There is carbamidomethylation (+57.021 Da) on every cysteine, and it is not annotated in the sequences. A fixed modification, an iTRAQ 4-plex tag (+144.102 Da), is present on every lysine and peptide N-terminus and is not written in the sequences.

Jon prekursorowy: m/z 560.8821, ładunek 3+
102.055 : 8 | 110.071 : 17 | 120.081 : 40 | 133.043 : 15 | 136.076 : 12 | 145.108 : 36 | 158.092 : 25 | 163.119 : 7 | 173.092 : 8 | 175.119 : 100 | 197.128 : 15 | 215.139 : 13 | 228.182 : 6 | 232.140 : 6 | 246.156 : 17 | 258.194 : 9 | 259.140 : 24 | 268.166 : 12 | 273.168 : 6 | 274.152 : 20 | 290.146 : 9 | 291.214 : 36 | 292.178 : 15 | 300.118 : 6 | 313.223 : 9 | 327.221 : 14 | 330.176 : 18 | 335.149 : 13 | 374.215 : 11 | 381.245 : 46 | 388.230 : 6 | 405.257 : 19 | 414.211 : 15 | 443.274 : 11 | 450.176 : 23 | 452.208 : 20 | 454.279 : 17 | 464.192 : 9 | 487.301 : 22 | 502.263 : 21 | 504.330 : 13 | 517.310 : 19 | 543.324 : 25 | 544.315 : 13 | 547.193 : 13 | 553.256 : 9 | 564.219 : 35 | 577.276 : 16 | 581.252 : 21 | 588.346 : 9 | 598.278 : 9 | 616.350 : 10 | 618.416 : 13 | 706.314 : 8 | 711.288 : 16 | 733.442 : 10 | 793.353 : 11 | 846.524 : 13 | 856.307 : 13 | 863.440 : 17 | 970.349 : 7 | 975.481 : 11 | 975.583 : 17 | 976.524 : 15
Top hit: FCECDNFNCDR
P(correct): 0.99
Could also be: none in contention
Theoretical neutral mass: 1679.6248 Da | Mass error: -0.2 ppm | Matched intensity: 37% | Source protein: Integrin beta-1 (Itgb1, P09055) | Taxon: Mus musculus
Peak annotations:
| m/z | ion |
|---|---|
| 175.119 | y1 +R |
| 290.146 | y2 +D |
| 450.176 | y3 +C |
| 564.219 | y4 +N |
| 711.288 | y5 +F |
| 292.178 | b1 +F |
| 452.208 | b2 +C |
| 581.252 | b3 +E |
| 856.307 | b5 +CD |
| 970.349 | b6 +N |
| 158.092 | y1-17 |
| 547.193 | y4-17 |
| 553.256 | a3 |
| 102.055 | Imm-E |
| 120.081 | Imm-F |
| 133.043 | Imm-C(cam) |
| 145.108 | tag ion |

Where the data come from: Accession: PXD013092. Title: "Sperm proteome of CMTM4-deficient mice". The sample under study is from Mus musculus. Experimental condition: material: sperm; itraq mix: Cmtm4 knockout and wild type. The protease here was trypsin. The instrument used was Q Exactive.